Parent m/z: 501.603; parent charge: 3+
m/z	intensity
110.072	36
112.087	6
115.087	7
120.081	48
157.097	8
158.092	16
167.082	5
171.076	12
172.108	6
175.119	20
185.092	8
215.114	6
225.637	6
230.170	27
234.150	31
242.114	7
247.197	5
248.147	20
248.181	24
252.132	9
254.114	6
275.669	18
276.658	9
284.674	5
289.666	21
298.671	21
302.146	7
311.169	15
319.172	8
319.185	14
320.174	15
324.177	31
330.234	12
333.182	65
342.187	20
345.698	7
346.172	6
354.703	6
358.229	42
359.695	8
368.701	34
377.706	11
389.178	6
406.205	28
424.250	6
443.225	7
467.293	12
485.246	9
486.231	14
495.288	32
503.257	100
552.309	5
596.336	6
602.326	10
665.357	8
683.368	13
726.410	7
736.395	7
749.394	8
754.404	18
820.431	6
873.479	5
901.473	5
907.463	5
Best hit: [+229.1629]-QHTSAFVPSSGR (very high)
Chemical formula: C62[13C]4H104N19[15N]O20; Matched intensity: 75%; Backbone bonds with an ion: 10 of 11; Neutral mass: 1501.787 Da; Order taken from the database: S10-G11
Interpreted peaks: 110.072 (Imm-H), 112.087 (Imm-R-NH3), 120.081 (Imm-F), 157.097 (int(PS-CO)), 158.092 (y1-NH3), 167.082 (int(PS-H2O)), 175.119 (y1), 185.092 (int(PS)), 215.114 (y2-NH3), 230.170 (tag ion), 248.147 (b2++), 252.132 (y5++), 289.666 (b3-H2O++), 298.671 (b3++), 302.146 (y3-NH3), 319.172 (y3), 330.234 (a1), 333.182 (b4-H2O++), 342.187 (b4++), 358.229 (b1), 368.701 (b5-H2O++), 377.706 (b5++), 389.178 (y4-NH3), 406.205 (y4), 467.293 (a2), 485.246 (y5-H2O), 486.231 (y5-NH3), 495.288 (b2), 503.257 (y5), 596.336 (b3), 602.326 (y6), 665.357 (b4-H2O), 683.368 (b4), 726.410 (a5), 736.395 (b5-H2O), 749.394 (y7), 754.404 (b5), 820.431 (y8), 873.479 (a6), 901.473 (b6), 907.463 (y9)

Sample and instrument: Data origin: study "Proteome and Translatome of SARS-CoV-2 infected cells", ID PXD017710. Derived from Homo sapiens. Sample conditions: run type: fraction series; material: cells; fraction: 8. Protease for the digest: trypsin. MS instrument: Q Exactive HF | fragmentation: HCD.